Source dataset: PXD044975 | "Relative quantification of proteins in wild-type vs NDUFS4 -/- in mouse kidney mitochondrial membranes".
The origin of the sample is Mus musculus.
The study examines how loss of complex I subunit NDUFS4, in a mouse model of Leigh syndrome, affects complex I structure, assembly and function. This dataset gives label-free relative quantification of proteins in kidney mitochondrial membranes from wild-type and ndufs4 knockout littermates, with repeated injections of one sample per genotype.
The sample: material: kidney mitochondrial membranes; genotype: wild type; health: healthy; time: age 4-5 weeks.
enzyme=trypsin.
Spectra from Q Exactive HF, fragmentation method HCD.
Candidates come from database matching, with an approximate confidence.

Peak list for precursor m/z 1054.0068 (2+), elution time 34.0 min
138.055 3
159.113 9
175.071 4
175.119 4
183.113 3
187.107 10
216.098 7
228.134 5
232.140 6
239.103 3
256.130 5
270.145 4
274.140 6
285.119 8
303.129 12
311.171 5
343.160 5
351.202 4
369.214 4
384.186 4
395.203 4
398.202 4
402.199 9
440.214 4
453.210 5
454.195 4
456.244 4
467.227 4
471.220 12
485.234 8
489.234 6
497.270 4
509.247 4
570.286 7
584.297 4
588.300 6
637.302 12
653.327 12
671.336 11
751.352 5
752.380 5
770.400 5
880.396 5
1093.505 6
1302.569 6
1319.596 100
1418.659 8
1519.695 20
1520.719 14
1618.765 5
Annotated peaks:
  159.113 a2
  175.071 internal-SS
  175.119 y1
  187.107 b2
  216.098 internal-SQ
  228.134 internal-QV
  232.140 y2
  256.130 b3-H2O
  274.140 b3
  285.119 internal-SSQ-H2O
  303.129 internal-SSQ
  343.160 b4-H2O
  395.203 y3
  402.199 internal-VSSQ
  440.214 internal-VPEN
  471.220 b5-H2O
  489.234 b5
  509.247 y4
  570.286 b6-H2O
  588.300 b6
  637.302 y5
  671.336 b7-H2O
  751.352 y6
  770.400 b8-H2O
  880.396 y7
  1093.505 y9
  1302.569 y11-NH3
  1319.596 y11
  1418.659 y12
  1519.695 y13
  1618.765 y14
Putative peptide: SVSSQVTVPENVENQNYGR, confident, 99%
Modifications: none; Formula: C87H139N27O34; Calculated mass: 2105.9978 Da; Precursor error: +0.6 ppm; Explained intensity: 76%; Cleavages seen: 14 of 18; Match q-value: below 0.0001; Source protein: Low-density lipoprotein receptor-related protein 2 (Lrp2, A2ARV4); Organism: Mus musculus; Specificity: one end was not made by the enzyme; Order taken from the database: S1-V2, S4-Q5, P9-E10, N11-V12